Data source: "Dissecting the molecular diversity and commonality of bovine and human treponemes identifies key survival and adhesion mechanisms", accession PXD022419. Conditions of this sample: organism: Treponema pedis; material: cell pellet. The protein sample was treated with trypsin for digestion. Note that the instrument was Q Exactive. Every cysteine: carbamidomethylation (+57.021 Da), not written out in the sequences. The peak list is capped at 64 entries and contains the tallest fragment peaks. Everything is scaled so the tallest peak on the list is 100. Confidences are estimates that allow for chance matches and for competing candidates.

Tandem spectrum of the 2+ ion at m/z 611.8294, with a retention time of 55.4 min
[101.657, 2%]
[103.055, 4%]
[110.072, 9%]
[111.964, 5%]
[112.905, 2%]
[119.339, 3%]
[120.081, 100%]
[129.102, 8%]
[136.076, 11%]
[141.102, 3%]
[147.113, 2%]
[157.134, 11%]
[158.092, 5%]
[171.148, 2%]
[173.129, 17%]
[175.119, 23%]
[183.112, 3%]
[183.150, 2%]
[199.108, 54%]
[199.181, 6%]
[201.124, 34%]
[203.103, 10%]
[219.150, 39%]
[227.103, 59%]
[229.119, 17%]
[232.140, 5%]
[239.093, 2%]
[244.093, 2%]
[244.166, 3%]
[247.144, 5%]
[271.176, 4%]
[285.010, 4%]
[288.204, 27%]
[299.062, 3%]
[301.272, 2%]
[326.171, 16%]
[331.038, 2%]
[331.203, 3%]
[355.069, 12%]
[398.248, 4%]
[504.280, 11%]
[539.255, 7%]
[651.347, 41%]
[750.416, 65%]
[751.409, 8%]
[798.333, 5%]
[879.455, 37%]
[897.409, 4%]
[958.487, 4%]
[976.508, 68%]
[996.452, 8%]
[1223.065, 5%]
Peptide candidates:
  FVPEVFSELR (99%)
Modified residues: none
Elemental formula: C58H87N13O16
Precursor mass error: +4.0 ppm
Cleavages seen: 7 of 9
Precursor neutral mass: 1221.644 Da
Marked peaks:
120.081,immonium F
976.508,y8
750.416,y6
227.103,internal PE
199.108,internal PE-CO
651.347,y5
219.150,a2
879.455,y7
201.124,internal EV-CO
288.204,y2
175.119,y1
229.119,internal EV
326.171,internal VPE
504.280,y4
158.092,y1-NH3
247.144,b2
271.176,y2-NH3